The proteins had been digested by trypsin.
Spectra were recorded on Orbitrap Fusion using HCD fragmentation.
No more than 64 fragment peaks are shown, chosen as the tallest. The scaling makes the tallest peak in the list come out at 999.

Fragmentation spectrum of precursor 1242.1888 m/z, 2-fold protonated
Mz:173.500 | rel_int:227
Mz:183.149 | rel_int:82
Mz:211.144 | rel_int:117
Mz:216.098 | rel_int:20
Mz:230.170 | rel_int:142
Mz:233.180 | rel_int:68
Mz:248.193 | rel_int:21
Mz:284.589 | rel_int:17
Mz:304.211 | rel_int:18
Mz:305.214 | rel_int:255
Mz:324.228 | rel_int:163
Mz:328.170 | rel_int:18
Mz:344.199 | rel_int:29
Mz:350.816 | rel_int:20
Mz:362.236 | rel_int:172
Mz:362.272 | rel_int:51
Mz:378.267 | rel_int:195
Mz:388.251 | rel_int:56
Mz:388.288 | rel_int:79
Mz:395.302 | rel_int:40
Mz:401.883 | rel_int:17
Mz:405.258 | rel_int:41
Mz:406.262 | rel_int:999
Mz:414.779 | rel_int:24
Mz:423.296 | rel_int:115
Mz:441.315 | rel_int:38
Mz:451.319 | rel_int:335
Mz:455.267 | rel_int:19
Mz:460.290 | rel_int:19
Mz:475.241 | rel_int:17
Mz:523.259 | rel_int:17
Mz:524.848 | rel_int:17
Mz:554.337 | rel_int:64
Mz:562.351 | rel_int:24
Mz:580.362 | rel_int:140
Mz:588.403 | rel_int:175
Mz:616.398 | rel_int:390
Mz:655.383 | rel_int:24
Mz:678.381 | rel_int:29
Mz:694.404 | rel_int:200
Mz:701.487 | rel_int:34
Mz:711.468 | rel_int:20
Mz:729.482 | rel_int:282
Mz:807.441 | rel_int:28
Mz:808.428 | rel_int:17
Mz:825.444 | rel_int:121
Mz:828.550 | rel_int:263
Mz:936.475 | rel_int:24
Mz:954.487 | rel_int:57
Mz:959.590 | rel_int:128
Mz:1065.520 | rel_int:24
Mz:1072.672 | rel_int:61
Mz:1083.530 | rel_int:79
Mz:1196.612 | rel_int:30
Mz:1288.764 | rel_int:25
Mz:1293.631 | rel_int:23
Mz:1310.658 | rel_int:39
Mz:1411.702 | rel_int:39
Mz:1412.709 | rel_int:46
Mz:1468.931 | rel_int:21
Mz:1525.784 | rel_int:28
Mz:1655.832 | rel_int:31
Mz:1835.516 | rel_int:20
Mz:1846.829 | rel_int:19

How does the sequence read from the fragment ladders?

The precursor m/z of 1242.1888 at charge 2+ translates to a neutral mass of 2482.363 Da.

For the y series, read from the C-terminus and start from water plus a proton (19.018):
y1 451.319: +432.301 = K(+304.21)
y2 580.362: +129.043 = E
y3 694.404: +114.042 = N
y4 825.444: +131.040 = M
y5 954.487: +129.043 = E
y6 1083.530: +129.043 = E
y7 1196.612: +113.082 = L/I
y8 1310.658: +114.046 = N
y9 1411.702: +101.044 = T
y11 1655.832: +244.130 = possibly F + P, or L/I + M
Step from the last y ion to MH+: 827.54 = a gap, not read here

From a start of one proton (1.007), the b ions read from the N-terminal end:
b1 406.262: +405.255 = T with the terminal +304.21
b3 616.398: +210.136 = possibly L/I + P
b4 729.482: +113.084 = L/I
b5 828.550: +99.068 = V
b6 959.590: +131.040 = M
b7 1072.672: +113.082 = L/I

So far the sequence reads (+304.21)-T(210.136 Da)LVMLTNLEEMNEK(+304.21), with masses in place of the unread parts. Read L as L or I.

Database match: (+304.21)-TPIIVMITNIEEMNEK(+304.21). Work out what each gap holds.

Gap 210.136 -> PI (210.137)
Calculated mass 2482.367 Da; observed 2482.363 Da.

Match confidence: high, 99%
Peak annotations: 183.15 int(PI-28), 211.14 int(PI), 216.10 int(TN), 305.21 tag ion, 324.23 int(PII), 344.20 int(IVM), 378.27 a1, 406.26 b1, 423.30 int(PIIV), 451.32 y1, 554.34 int(PIIVM), 562.35 y2-18, 580.36 y2, 588.40 a3, 616.40 b3, 694.40 y3, 701.49 a4, 711.47 b4-18, 729.48 b4, 807.44 y4-18, 825.44 y4, 828.55 b5, 936.48 y5-18, 954.49 y5, 959.59 b6, 1065.52 y6-18, 1072.67 b7, 1083.53 y6, 1196.61 y7, 1293.63 y8-17, 1310.66 y8, 1411.70 y9, 1412.71 y9 M+1, 1655.83 y11